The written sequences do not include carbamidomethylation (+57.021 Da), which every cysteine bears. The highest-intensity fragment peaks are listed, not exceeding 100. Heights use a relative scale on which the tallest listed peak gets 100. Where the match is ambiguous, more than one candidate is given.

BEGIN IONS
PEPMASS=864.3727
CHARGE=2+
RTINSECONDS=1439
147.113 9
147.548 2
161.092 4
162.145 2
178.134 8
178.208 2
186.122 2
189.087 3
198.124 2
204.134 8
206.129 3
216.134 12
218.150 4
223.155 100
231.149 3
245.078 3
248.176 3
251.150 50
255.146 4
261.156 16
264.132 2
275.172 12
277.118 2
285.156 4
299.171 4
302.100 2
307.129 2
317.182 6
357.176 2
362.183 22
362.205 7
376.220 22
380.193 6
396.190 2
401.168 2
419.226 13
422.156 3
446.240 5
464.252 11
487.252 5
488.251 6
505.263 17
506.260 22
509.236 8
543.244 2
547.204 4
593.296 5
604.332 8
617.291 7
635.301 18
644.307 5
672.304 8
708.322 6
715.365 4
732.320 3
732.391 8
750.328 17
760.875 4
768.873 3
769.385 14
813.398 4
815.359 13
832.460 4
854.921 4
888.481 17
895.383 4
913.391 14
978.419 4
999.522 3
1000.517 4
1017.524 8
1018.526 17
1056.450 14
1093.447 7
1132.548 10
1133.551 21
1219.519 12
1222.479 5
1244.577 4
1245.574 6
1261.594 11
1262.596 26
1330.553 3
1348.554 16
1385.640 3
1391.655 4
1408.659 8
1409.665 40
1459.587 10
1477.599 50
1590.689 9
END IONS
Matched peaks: 147.113 = y1; 186.122 = y2-H2O; 204.134 = y2; 223.155 = a2; 245.078 = internal-DE; 251.150 = b2; 261.156 = y3; 307.129 = internal-YE(me); 362.183 = b3-H2O; 362.205 = y4; 380.193 = b3; 419.226 = y5; 422.156 = internal-EEY; 488.251 = y6-H2O; 506.260 = y6; 509.236 = b4; 617.291 = y7-H2O; 635.301 = y7; 644.307 = a5; 672.304 = b5; 732.320 = y8-H2O; 750.328 = y8; 815.359 = b6; 895.383 = y9-H2O; 913.391 = y9; 978.419 = b7; 1056.450 = y10; 1093.447 = b8; 1219.519 = y11; 1330.553 = y12-H2O; 1348.554 = y12; 1459.587 = y13-H2O; 1477.599 = y13; 1590.689 = y14
Candidate peptides:
1. HIEEYE(me)YDESGTGGK, probability 0.90
Precursor mass error: -0.8 ppm
Matched intensity: 55%
Backbone bonds with an ion: 14 of 14
From protein: Uncharacterized protein (Fjoh_0609, A5FMC3)
Order taken from the database: none

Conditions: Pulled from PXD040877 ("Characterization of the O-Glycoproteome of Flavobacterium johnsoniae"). Source organism: Flavobacterium johnsoniae UW101. Experimental condition: strain: UW101; extract: SDS-PAGE gel bands, trypsin digest. The digestion used trypsin. Measurements were performed with Orbitrap Fusion Lumos as the instrument.